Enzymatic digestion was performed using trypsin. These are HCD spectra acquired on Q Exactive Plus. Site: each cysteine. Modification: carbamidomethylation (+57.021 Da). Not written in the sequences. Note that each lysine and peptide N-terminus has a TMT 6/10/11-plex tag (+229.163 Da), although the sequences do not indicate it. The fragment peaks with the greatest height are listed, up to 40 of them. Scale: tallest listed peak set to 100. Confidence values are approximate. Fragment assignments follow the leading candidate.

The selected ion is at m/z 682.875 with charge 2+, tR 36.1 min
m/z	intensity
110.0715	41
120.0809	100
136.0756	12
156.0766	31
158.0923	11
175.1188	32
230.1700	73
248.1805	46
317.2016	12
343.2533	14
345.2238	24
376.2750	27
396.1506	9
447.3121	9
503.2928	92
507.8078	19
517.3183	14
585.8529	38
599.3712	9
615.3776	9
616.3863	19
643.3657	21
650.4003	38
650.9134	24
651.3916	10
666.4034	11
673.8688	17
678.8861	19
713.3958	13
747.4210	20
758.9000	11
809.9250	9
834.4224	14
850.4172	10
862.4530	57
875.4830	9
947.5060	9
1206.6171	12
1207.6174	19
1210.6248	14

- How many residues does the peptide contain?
  It has 11 residues.

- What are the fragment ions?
  175.1188 y1 +R
503.2928 y5
317.2016 b1 +S
517.3183 b3 +SL
616.3863 b4 +V
747.4210 b5 +M
862.4530 b6 +D
158.0923 y1-17
673.8688 precursor-18(2+)
230.1700 tag ion

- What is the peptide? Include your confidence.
  SSLVMDLGTGR
Certainty: 0.99

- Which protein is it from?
  D-alanyl-D-alanine carboxypeptidase (DQK91_17380, A0A6P1ZC24), residues 31 to 41.

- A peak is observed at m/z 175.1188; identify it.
  The peak at m/z 175.1188 comes from y1, that is, the last residue (R), charge 1+.